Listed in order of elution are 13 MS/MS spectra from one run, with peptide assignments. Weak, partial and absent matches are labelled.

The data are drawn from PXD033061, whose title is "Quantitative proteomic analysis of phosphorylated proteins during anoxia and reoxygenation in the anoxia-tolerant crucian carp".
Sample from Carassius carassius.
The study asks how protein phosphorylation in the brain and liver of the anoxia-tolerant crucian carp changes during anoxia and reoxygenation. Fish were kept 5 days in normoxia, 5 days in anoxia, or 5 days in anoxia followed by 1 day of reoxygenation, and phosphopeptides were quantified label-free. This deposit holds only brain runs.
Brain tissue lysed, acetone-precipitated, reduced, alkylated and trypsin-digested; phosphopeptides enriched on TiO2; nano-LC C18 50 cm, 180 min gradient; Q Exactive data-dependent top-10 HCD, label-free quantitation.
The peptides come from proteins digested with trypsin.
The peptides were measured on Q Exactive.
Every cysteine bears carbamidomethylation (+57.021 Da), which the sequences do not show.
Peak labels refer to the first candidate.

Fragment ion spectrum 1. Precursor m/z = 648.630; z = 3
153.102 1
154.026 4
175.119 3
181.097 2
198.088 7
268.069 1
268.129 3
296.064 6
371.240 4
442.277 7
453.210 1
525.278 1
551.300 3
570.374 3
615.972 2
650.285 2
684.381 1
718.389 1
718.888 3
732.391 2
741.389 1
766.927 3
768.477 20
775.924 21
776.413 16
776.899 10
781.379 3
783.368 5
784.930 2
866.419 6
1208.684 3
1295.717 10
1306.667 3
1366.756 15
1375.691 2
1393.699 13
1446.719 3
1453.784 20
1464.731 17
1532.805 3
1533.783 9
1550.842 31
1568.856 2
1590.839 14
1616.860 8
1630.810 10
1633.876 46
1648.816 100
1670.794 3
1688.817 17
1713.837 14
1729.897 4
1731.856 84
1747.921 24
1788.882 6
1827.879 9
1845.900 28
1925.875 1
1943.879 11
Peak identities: 175.12 -> y1 +R; 371.24 -> y3 +PV; 442.28 -> y4 +A; 570.37 -> y5 +K; 768.48 -> y7 +PT; 1306.67 -> y11; 1393.70 -> y12 +S; 1464.73 -> y13 +A; 1648.82 -> y15 +PS; 296.06 -> b3 +GGT[Phospho]; 1208.68 -> y11-H3PO4; 1295.72 -> y12-H3PO4; 1375.69 -> y12-H2O; 1366.76 -> y13-H3PO4; 1446.72 -> y13-H2O; 1453.78 -> y14-H3PO4; 1550.84 -> y15-H3PO4; 1630.81 -> y15-H2O; 775.92 -> y15-H3PO4(2+); 1731.86 -> y16-H3PO4; 1788.88 -> y17-H3PO4; 198.09 -> b3-H3PO4; 453.21 -> b6-H3PO4; 268.07 -> a3; 615.97 -> precursor-H3PO4(3+); 1943.88 -> precursor
Proposed peptides: {"GGT[Phospho]PSASTRNS[Phospho]PTKAPVR": 0.85, "GGT[Phospho]PSAST[Phospho]RNSPTKAPVR": 0.10}
Too few site-determining ions to place the modification firmly.
Calculated monoisotopic mass: 1942.8663 Da

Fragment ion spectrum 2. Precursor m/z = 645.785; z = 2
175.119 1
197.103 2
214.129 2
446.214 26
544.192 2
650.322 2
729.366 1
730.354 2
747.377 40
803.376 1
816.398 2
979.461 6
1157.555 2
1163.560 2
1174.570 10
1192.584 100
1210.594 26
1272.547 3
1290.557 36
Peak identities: 175.12 -> y1 +R; 650.32 -> y5; 747.38 -> y6 +P; 214.13 -> b2 +GR; 544.19 -> b4 +YS[Phospho]; 729.37 -> y6-H2O; 730.35 -> y6-NH3; 816.40 -> y7-H3PO4; 979.46 -> y8-H3PO4; 197.10 -> b2-NH3; 446.21 -> b4-H3PO4; 803.38 -> b7-H3PO4; 1290.56 -> precursor
Proposed peptides: {"GRYS[Phospho]PPYQSR": 0.99}
Calculated monoisotopic mass: 1289.5554 Da

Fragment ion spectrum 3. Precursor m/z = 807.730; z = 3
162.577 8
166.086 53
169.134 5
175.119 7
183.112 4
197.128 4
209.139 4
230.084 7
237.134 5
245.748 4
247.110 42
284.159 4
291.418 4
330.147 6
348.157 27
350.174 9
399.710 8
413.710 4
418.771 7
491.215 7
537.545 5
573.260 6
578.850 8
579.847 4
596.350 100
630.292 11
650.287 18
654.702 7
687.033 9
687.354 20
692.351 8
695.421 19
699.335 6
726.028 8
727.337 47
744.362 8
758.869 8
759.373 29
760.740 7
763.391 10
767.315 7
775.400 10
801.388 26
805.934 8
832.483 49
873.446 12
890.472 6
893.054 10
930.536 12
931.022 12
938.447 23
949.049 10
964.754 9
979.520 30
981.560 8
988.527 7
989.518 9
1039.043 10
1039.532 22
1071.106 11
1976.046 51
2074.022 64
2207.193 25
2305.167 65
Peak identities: 175.12 -> y1 +R; 596.35 -> y5; 695.42 -> y6 +V; 832.48 -> y7 +H; 578.85 -> y10(2+) +PVK; 2074.02 -> y18; 247.11 -> b2 +VM[Oxidation]; 348.16 -> b3 +T; 890.47 -> y16-H3PO4(2+); 1976.05 -> y18-H3PO4; 988.53 -> y18-H3PO4(2+); 1039.04 -> y19-H3PO4(2+); 183.11 -> b2-CH4SO; 284.16 -> b3-CH4SO; 330.15 -> b3-H2O
Proposed peptides: {"VM[Oxidation]TPVTSGKT[Phospho]S[Phospho]PVKHVPQPVR": 0.25, "VM[Oxidation]TPVTS[Phospho]GKTS[Phospho]PVKHVPQPVR": 0.20, "VM[Oxidation]TPVT[Phospho]SGKTS[Phospho]PVKHVPQPVR": 0.15, "VM[Oxidation]TPVTS[Phospho]GKT[Phospho]SPVKHVPQPVR": 0.10, "something else": 0.30}
Too few site-determining ions to place the modification firmly.

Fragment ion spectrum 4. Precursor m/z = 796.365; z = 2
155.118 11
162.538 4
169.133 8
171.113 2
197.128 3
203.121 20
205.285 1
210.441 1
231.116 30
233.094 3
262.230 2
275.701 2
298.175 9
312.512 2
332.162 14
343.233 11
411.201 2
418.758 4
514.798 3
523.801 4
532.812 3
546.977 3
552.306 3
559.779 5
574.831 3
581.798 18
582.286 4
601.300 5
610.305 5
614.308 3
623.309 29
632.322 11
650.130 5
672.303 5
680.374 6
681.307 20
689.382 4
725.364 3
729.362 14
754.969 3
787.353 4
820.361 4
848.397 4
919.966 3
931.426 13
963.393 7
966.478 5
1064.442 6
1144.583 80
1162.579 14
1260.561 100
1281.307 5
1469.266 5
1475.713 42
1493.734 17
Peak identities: 343.23 -> y3 +PVK; 963.39 -> y8; 1064.44 -> y9 +T; 1260.56 -> y11 +PV; 681.31 -> y12(2+) +T; 231.12 -> b2 +VM; 332.16 -> b3 +T; 1162.58 -> y11-H3PO4; 581.80 -> y11-H3PO4(2+); 632.32 -> y12-H3PO4(2+); 672.30 -> y12-H2O(2+); 411.20 -> b4-H2O; 203.12 -> a2; 787.35 -> precursor-H2O(2+); 169.13 -> internal PV-CO; 197.13 -> internal PV; 233.09 -> internal MT; 298.18 -> internal TPV
Proposed peptides: {"VMTPVTSGKT[Phospho]S[Phospho]PVK": 0.45, "VMTPVTS[Phospho]GKTS[Phospho]PVK": 0.35, "VMTPVTS[Phospho]GKT[Phospho]SPVK": 0.10}
Too few site-determining ions to place the modification firmly.

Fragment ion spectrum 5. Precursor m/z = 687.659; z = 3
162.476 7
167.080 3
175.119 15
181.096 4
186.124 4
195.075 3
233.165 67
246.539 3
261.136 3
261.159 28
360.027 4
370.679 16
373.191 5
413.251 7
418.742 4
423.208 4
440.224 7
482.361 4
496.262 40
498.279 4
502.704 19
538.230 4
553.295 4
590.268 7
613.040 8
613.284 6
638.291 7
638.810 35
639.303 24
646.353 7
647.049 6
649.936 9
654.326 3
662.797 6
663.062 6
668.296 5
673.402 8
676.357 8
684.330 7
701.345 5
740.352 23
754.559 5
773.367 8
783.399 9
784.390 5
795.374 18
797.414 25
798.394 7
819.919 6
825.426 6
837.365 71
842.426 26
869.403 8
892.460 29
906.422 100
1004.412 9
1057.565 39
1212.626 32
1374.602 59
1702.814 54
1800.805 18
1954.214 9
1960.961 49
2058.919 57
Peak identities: 175.12 -> y1 +R; 496.26 -> y4 +PSH; 740.35 -> y6 +PM[Oxidation]; 370.68 -> y6(2+); 502.70 -> y8(2+) +PS[Phospho]; 1800.81 -> y16; 261.16 -> b2 +FI; 673.40 -> b6; 1057.57 -> b10; 676.36 -> y6-CH4SO; 906.42 -> y8-H3PO4; 795.37 -> y15-H3PO4(2+); 413.25 -> b4-H2O; 233.17 -> a2; 186.12 -> internal GK
Proposed peptides: {"FILGKNPSEAPS[Phospho]PM[Oxidation]PSHR": 0.90}
Calculated monoisotopic mass: 2059.9551 Da

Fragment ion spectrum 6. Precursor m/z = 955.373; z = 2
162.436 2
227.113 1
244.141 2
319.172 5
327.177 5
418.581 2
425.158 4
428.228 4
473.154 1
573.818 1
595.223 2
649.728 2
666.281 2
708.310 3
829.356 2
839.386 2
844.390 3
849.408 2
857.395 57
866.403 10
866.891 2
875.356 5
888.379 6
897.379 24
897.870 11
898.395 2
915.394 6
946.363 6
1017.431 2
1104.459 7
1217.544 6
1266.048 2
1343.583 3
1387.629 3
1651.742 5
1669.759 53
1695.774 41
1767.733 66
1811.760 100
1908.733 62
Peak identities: 319.17 -> y3 +GSR; 666.28 -> y6 +SME; 829.36 -> y7 +Y; 1017.43 -> y9 +ST; 1104.46 -> y10 +S; 1217.54 -> y11 +L; 244.14 -> b2 +SR; 425.16 -> b3 +T[Phospho]; 1387.63 -> y13-H3PO4; 227.11 -> b2-NH3; 327.18 -> b3-H3PO4; 428.23 -> b4-H3PO4; 595.22 -> b5-H3PO4; 708.31 -> b6-H3PO4; 946.36 -> precursor-H2O(2+)
Proposed peptides: {"SRT[Phospho]TS[Phospho]LSSTYSMEGSR": 0.75, "SRT[Phospho]T[Phospho]SLSSTYSMEGSR": 0.05, "something else": 0.20}
Too few site-determining ions to place the modification firmly.

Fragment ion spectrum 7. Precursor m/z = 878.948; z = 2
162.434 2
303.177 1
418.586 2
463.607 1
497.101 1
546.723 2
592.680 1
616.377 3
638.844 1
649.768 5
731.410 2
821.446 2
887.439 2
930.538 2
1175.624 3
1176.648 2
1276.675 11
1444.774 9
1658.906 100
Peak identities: 303.18 -> y3 +AGR; 616.38 -> y6 +TIV; 731.41 -> y7 +D; 930.54 -> y9 +AK; 1175.62 -> y12 +GST; 1276.68 -> y13 +T; 638.84 -> y13(2+); 1444.77 -> y15-H3PO4
Proposed peptides: {"TIS[Phospho]VTGSTAKDTIVAGR": 0.65, "T[Phospho]ISVTGSTAKDTIVAGR": 0.25}
Too few site-determining ions to place the modification firmly.

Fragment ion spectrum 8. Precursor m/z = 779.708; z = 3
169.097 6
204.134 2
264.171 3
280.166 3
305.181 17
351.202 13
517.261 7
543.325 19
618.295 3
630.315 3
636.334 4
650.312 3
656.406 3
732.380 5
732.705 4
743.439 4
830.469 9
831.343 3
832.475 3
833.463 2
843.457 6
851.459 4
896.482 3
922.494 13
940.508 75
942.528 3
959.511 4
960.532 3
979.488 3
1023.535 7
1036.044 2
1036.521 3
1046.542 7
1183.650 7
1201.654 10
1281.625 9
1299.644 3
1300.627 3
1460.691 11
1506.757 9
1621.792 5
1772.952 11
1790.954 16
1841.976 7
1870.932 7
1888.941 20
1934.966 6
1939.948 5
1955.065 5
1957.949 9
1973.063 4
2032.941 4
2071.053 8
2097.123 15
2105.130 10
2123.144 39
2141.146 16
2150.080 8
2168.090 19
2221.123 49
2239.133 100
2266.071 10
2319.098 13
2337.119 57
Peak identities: 204.13 -> y2 +GK; 305.18 -> y3 +T; 517.26 -> y5 +PD; 843.46 -> y8 +PKT; 940.51 -> y9 +P; 1506.76 -> y14; 1621.79 -> y15 +D; 1888.94 -> y18 +PGL; 2266.07 -> y21 +PIS[Phospho]; 169.10 -> b2 +AP; 2032.94 -> b19; 922.49 -> y9-H2O; 1790.95 -> y18-H3PO4; 1870.93 -> y18-H2O; 1957.95 -> y19-H3PO4; 979.49 -> y19-H3PO4(2+); 2071.05 -> y20-H3PO4; 2168.09 -> y21-H3PO4; 264.17 -> b3-H2O; 351.20 -> b4-H3PO4; 1299.64 -> b13-H3PO4; 1934.97 -> b19-H3PO4; 2337.12 -> precursor; 636.33 -> internal PPKTPD
Proposed peptides: {"APIS[Phospho]PGLDVKGTT[Phospho]PPKTPDTGK": 0.90, "APIS[Phospho]PGLDVKGT[Phospho]TPPKTPDTGK": 0.05}
Too few site-determining ions to place the modification firmly.
Calculated monoisotopic mass: 2336.1066 Da

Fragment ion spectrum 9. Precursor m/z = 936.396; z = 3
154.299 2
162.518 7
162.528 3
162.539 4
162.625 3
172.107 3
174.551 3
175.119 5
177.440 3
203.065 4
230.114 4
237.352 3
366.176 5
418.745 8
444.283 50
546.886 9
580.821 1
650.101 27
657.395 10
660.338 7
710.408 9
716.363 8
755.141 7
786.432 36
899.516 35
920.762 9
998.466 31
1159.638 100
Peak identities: 444.28 -> y4; 657.40 -> y6 +NV; 786.43 -> y7 +E; 899.52 -> y8 +I; 1159.64 -> y10 +PY; 660.34 -> y11(2+) +C; 716.36 -> b7; 203.07 -> internal DS
Proposed peptides: {"KQGSIDSDMEDS[Phospho]DCPYIENVPSIK": 0.50, "KQGS[Phospho]IDSDMEDSDCPYIENVPSIK": 0.20, "KQGSIDS[Phospho]DMEDSDCPYIENVPSIK": 0.20}
Too few site-determining ions to place the modification firmly.

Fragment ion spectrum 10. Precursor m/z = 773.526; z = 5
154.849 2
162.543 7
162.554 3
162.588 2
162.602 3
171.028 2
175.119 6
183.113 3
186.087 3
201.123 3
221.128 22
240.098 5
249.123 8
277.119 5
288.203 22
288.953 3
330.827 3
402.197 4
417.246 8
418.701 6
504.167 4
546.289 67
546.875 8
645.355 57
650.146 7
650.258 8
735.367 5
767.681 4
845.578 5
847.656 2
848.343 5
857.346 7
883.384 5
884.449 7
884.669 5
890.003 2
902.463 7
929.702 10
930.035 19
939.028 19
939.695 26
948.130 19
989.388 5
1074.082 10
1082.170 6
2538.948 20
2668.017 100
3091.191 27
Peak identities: 175.12 -> y1 +R; 288.20 -> y2 +I; 417.25 -> y3 +E; 546.29 -> y4 +E; 645.36 -> y5 +V; 902.46 -> y7 +EQ; 402.20 -> b4; 2538.95 -> b21; 2668.02 -> b22 +E; 890.00 -> b22(3+); 939.03 -> b23(3+) +F; 3091.19 -> b25 +FE; 884.45 -> y7-H2O; 249.12 -> internal EF-CO; 277.12 -> internal EF
Proposed peptides: {"SAKDS[Phospho]DDDEEVVHVDRDHFM[Oxidation]DEFFEQVEEIR": 0.85, "S[Phospho]AKDSDDDEEVVHVDRDHFM[Oxidation]DEFFEQVEEIR": 0.05}
Too few site-determining ions to place the modification firmly.
Calculated monoisotopic mass: 3862.5942 Da

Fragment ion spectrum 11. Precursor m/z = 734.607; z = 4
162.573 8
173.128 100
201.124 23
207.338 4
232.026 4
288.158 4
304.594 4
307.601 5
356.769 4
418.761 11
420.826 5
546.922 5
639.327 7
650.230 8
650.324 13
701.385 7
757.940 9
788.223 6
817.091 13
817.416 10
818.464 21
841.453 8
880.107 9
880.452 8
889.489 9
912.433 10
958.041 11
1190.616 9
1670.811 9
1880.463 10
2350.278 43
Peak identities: 818.46 -> y7; 889.49 -> y8 +A; 757.94 -> y14(2+); 1190.62 -> y21(2+); 912.43 -> y24(3+) +STS[Phospho]; 201.12 -> b2 +SL; 288.16 -> b3 +S; 173.13 -> a2
Proposed peptides: {"SLSTS[Phospho]GES[Phospho]LYHVLGVDKLATVDDIKK": 0.10, "SLS[Phospho]TSGES[Phospho]LYHVLGVDKLATVDDIKK": 0.10, "SLSTS[Phospho]GESLY[Phospho]HVLGVDKLATVDDIKK": 0.05, "SLST[Phospho]SGES[Phospho]LYHVLGVDKLATVDDIKK": 0.05, "something else": 0.70}
Too few site-determining ions to place the modification firmly.

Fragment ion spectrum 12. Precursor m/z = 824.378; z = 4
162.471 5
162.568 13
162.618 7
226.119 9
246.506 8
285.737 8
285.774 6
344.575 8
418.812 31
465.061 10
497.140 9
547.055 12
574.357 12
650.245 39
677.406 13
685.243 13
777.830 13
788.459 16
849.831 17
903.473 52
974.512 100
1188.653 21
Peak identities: 574.36 -> y6; 788.46 -> y8 +DV; 903.47 -> y9 +D; 974.51 -> y10 +A; 1188.65 -> y12 +TL; 226.12 -> internal PQ
Proposed peptides: {"HSHM[Oxidation]SSSGSINM[Oxidation]LES[Phospho]PQLATLADDVTAALAK": 0.30, "HSHM[Oxidation]SSSGS[Phospho]INM[Oxidation]LESPQLATLADDVTAALAK": 0.05, "HSHM[Oxidation]S[Phospho]SSGSINM[Oxidation]LESPQLATLADDVTAALAK": 0.05, "HSHM[Oxidation]SS[Phospho]SGSINM[Oxidation]LESPQLATLADDVTAALAK": 0.05, "something else": 0.55}
Too few site-determining ions to place the modification firmly.

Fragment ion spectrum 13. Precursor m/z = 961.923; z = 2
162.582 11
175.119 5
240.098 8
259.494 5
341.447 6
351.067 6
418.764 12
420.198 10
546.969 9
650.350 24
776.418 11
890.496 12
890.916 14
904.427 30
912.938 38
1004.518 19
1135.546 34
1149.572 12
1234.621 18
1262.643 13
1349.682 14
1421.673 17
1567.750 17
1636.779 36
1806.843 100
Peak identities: 175.12 -> y1 +R; 420.20 -> y3 +MN; 776.42 -> y6 +LKD; 1004.52 -> y8 +DI; 1135.55 -> y9 +M; 1234.62 -> y10 +V; 1349.68 -> y11 +D; 1567.75 -> y13 +FA; 1636.78 -> y14-H2O; 912.94 -> precursor-H3PO4(2+)
Proposed peptides: {"S[Phospho]TSFADVMDILKDMNR": 0.60, "STS[Phospho]FADVMDILKDMNR": 0.30, "ST[Phospho]SFADVMDILKDMNR": 0.10}
Too few site-determining ions to place the modification firmly.